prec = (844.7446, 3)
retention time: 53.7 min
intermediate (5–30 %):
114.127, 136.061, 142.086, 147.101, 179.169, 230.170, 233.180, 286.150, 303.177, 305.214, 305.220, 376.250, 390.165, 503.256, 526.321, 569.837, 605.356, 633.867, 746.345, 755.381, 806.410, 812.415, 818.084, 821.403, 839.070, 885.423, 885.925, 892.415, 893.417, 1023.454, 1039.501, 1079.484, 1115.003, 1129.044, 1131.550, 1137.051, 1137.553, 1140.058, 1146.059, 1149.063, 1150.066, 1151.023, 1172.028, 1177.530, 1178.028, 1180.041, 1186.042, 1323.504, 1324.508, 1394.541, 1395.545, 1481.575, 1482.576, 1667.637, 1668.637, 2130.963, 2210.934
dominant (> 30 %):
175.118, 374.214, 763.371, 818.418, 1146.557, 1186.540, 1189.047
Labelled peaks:
763.371: y6+
374.214: y3+
175.118: y1+
885.925: b11++ M+1
839.070: precursor-NH3+++
885.423: b11++
376.250: b1+
1324.508: y10+ M+1
1323.504: y10+
503.256: y4+
305.214: whole tag
526.321: b5++
755.381: b9++
1482.576: y12+ M+1
569.837: b6++
633.867: b8++
605.356: b7++
1481.575: y12+
893.417: y7+ M+1
1023.454: y8+
286.150: y2-NH3+
892.415: y7+
746.345: y6-NH3+
1395.545: y11+ M+1
1667.637: y14+
303.177: y2+
390.165: int. EPY
1394.541: y11+
Rank 1: [TMTpro]-AGK[TMTpro]GESAGY[Phospho]MEPYEAQR [99%]
Modifications: a TMTpro tag on the N-terminus, a TMTpro tag on K3 and phosphorylation on Y9 | Theoretical neutral mass: 2531.2013 Da | Intensity explained: 42% | Cleavages seen: 13 of 16 | Source protein: SH2 domain-containing adapter protein B (SHB, Q15464) | Protein's organism: Homo sapiens | Measured neutral mass: 2531.212 Da

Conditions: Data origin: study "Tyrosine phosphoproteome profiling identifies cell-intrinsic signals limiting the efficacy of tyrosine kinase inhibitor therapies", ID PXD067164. Sample origin: Homo sapiens. Tyrosine phosphoproteome profiling of tyrosine kinase-driven non-small cell lung cancer cell lines that are tolerant or sensitive to genotype-matched kinase inhibitors (MET, ALK, EGFR), comparing basal and inhibitor-treated phosphotyrosine signaling. Each run is one TMTpro multiplex combining several cell lines and treatment conditions for one driver kinase. Urea lysis, reduction/alkylation, trypsin digestion, C18 desalting, TMTpro labelling and pooling, anti-phosphotyrosine (4G10, PT-66) immunoprecipitation plus Fe-NTA enrichment; 140-min C18 nanoLC gradient, DDA on Orbitrap Exploris 480. Peptides were generated by digestion with trypsin. Which instrument and fragmentation? Orbitrap Exploris 480 and HCD.